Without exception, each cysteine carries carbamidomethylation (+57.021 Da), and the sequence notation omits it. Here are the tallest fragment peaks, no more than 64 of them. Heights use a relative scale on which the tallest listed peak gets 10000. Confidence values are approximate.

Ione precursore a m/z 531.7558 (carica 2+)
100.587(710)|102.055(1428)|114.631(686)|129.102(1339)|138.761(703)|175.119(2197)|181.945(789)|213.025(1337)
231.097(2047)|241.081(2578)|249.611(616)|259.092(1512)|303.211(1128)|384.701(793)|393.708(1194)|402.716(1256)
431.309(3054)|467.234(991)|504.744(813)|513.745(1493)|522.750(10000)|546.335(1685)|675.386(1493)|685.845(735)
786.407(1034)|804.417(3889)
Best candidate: EEEEDKKR
Confidence in the match: 99%
Theoretical neutral mass: 1061.4989 Da; Precursor error: -1.8 ppm; Explained intensity: 78%; Bond coverage: 7 of 7; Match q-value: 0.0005; Protein match: Calreticulin (Calr, P14211); Protein's organism: Mus musculus; Neutral mass: 1061.497 Da; Order not fixed by the main ion series: none
Peak labels:
a1+ 102.06
y1+ 175.12
a2+ 231.10
b2-H2O+ 241.08
b2+ 259.09
y2+ 303.21
y6-H2O++ 393.71
y6++ 402.72
y3+ 431.31
y7++ 467.23
precursor-H2O++ 522.75
y4+ 546.34
y5+ 675.39
y6-H2O+ 786.41
y6+ 804.42

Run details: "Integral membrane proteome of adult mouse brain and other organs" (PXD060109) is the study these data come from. The origin of the sample is Mus musculus. Conditions of this sample: genotype: wild type; material: kidney; extract: integral membrane fraction (carbonate-extracted); time: adult. Digestion protease: trypsin.